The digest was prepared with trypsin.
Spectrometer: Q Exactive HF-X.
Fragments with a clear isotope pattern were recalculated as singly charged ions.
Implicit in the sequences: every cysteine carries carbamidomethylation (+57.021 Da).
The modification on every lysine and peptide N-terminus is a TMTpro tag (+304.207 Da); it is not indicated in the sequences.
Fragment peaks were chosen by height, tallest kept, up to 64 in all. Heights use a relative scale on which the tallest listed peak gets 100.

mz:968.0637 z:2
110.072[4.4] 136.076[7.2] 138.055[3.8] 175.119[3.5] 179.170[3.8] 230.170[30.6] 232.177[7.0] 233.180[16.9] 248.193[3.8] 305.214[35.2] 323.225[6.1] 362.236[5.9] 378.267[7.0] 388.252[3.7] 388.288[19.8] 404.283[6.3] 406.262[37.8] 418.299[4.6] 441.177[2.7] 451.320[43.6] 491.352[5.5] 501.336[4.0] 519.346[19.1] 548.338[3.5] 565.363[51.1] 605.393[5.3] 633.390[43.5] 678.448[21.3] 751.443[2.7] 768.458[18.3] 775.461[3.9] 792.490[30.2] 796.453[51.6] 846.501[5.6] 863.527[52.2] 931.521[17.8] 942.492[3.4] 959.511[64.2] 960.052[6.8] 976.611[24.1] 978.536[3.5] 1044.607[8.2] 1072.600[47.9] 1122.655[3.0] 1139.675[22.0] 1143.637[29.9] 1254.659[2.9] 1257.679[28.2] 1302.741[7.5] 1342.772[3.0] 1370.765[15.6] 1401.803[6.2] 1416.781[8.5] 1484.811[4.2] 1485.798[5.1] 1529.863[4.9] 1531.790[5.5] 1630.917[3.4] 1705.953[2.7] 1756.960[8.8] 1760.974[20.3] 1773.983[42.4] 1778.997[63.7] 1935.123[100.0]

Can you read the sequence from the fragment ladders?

The precursor has m/z 968.0637 and charge 2+, which gives a neutral mass of 1934.113 Da.

y series, read from the C-terminus, starting from water plus a proton (19.018):
y1 451.320: +432.302 = K(+304.21)
y2 565.363: +114.043 = N
y3 678.448: +113.085 = L/I
y4 792.490: +114.042 = N
y5 863.527: +71.037 = A
y6 976.611: +113.084 = L/I
y7 1139.675: +163.064 = Y
y8 1302.741: +163.066 = Y
y9 1416.781: +114.040 = N
y10 1529.863: +113.082 = L/I
Step from the final y ion to the whole peptide (MH+): 405.26 = T with the terminal +304.21

b ions in order from the N-terminus, measured from a proton (1.007):
b1 406.262: +405.255 = T with the terminal +304.21
b2 519.346: +113.084 = L/I
b3 633.390: +114.044 = N
b4 796.453: +163.063 = Y
b5 959.511: +163.058 = Y
b6 1072.600: +113.089 = L/I
b7 1143.637: +71.037 = A
b8 1257.679: +114.042 = N
b9 1370.765: +113.086 = L/I
b10 1484.811: +114.046 = N
Subtract the last b ion from the whole peptide (MH+, less water): 432.30 = K(+304.21)

TLNYYIANINK matches; calculated mass 1934.112 Da. These steps cannot tell L from I.

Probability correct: 99%
Peaks accounted for:
m/z 136.08: imm(Y)
m/z 305.21: whole tag
m/z 378.27: a1
m/z 406.26: b1
m/z 441.18: int NYY
m/z 451.32: y1
m/z 491.35: a2
m/z 501.34: b2-H2O
m/z 519.35: b2
m/z 548.34: y2-NH3
m/z 565.36: y2
m/z 605.39: a3
m/z 633.39: b3
m/z 678.45: y3
m/z 768.46: a4
m/z 775.46: y4-NH3
m/z 792.49: y4
m/z 796.45: b4
m/z 846.50: y5-NH3
m/z 863.53: y5
m/z 931.52: a5
m/z 942.49: b5-NH3
m/z 959.51: b5
m/z 976.61: y6
m/z 1044.61: a6
m/z 1072.60: b6
m/z 1122.66: y7-NH3
m/z 1139.68: y7
m/z 1143.64: b7
m/z 1257.68: b8
m/z 1302.74: y8
m/z 1342.77: a9
m/z 1370.77: b9
m/z 1416.78: y9
m/z 1484.81: b10
m/z 1529.86: y10
m/z 1935.12: parent